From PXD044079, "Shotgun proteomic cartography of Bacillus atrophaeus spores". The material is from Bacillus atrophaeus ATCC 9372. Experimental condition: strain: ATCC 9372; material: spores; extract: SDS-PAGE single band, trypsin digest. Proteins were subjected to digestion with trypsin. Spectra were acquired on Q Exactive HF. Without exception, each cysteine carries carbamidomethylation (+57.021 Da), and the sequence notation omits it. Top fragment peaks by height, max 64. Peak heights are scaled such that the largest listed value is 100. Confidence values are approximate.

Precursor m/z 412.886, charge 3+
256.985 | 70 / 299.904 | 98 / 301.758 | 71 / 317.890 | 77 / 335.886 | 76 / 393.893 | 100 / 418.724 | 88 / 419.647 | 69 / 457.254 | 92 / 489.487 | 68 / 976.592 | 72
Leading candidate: GNTKHELNAPR 0.60
Observed mass: 1235.636 Da
What each peak is: 457.254 (y4), 418.724 (y7^2+)